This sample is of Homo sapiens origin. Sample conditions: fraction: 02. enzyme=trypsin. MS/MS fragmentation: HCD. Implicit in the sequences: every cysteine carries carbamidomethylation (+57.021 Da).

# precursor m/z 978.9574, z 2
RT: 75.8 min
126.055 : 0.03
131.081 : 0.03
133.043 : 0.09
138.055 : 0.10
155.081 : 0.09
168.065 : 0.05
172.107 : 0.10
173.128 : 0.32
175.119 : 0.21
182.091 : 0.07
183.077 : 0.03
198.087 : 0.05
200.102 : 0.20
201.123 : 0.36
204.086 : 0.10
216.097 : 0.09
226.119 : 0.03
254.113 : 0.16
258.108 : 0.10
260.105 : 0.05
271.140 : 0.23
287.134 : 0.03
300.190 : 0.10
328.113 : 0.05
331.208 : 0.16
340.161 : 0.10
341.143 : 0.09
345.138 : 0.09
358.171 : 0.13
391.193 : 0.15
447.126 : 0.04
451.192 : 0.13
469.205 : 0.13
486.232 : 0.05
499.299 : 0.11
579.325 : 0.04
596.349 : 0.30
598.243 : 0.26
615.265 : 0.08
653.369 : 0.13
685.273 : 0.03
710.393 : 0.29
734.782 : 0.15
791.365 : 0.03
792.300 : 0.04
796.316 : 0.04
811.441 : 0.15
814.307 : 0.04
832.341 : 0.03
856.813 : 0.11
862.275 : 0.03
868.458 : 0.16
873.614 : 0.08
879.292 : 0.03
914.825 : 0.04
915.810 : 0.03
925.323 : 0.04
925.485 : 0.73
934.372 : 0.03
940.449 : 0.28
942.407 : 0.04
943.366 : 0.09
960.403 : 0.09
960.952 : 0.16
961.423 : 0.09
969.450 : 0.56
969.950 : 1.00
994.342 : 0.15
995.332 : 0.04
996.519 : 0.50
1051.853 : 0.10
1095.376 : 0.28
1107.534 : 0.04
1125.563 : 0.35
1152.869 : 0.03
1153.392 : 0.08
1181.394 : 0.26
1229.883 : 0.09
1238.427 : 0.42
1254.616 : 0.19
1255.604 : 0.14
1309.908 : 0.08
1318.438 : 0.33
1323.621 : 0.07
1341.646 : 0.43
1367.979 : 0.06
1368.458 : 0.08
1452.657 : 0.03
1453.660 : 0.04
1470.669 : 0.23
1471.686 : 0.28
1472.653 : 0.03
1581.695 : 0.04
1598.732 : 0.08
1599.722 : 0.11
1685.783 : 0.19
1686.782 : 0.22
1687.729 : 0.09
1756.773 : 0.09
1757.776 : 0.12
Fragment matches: 175.119 (y1); 331.208 (y3); 499.299 (y5); 596.349 (y6); 653.369 (y7); 710.393 (y8); 811.441 (y9); 868.458 (y10); 925.485 (y11); 996.519 (y12); 1125.563 (y13); 1254.616 (y14); 1341.646 (y15); 1470.669 (y16); 1598.732 (y17); 1685.783 (y18); 200.102 (b2); 271.140 (b3); 358.171 (b4); 486.232 (b5); 615.265 (b6); 960.403 (b9); 579.325 (y6-17); 1107.534 (y13-18); 1323.621 (y15-18); 1452.657 (y16-18); 1453.660 (y16-17); 1581.695 (y17-17); 791.365 (y17-17^2); 182.091 (b2-18); 183.077 (b2-17); 254.113 (b3-17); 340.161 (b4-18); 341.143 (b4-17); 469.205 (b5-17); 598.243 (b6-17); 685.273 (b7-17); 814.307 (b8-17); 943.366 (b9-17); 172.107 (a2); 969.450 (p-18^2); 969.950 (p-17^2); 155.081 (internal GP); 198.087 (internal SQ-18); 216.097 (internal SQ); 226.119 (internal PAG); 258.108 (internal QE); 287.134 (internal ASQ); 345.138 (internal SQE); 1599.722 (y17 13C); 1686.782 (y18 13C)
Proposed peptide: QAASQESEEAGGTGGPPAGVR as its M+1 isotope (probable)
Modified residues: none
Monoisotopic mass: 1954.8981 Da
Share of listed intensity explained: 61%
Cleavages seen: 17 of 20